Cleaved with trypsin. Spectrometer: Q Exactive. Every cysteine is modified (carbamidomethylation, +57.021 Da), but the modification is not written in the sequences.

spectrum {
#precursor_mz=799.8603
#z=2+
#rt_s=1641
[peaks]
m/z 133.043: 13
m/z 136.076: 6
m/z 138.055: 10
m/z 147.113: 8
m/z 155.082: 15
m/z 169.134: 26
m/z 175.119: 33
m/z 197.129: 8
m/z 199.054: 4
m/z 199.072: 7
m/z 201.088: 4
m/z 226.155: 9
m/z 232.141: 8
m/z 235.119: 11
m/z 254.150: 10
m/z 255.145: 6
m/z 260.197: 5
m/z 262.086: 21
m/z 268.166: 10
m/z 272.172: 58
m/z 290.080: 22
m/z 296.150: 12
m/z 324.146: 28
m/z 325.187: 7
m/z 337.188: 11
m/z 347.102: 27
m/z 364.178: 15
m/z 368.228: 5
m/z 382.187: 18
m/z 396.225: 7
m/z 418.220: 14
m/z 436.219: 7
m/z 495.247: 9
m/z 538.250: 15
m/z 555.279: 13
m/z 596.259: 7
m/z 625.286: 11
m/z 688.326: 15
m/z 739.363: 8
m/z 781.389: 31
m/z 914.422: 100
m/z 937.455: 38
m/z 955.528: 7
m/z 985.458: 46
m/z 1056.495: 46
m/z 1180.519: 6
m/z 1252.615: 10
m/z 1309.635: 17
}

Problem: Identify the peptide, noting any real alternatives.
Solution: CEGPVAAPEASEEPR (firm)

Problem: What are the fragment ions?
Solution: a1 = 133.043, int GP = 155.082, int PV-CO = 169.134, y1 = 175.119, int PV = 197.129, int EA = 201.088, int GPV = 254.150, y2-NH3 = 255.145, a2 = 262.086, int PVA = 268.166, y2 = 272.172, b2 = 290.080, int GPVA = 325.187, b3 = 347.102, y6 = 688.326, y8 = 914.422, y9 = 985.458, y10 = 1056.495, y12 = 1252.615, y13 = 1309.635

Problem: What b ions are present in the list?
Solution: b2 and b3.

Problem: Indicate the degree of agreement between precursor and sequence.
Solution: That is an error of +1.1 ppm, since the calculated m/z is 799.8594.

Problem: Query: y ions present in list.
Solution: y1, y2, y6, y8, y9, y10, y12 and y13.

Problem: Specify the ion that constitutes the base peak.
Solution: Peak m/z 914.422 -> y8: the last 8 residues (PEASEEPR), charge 1+.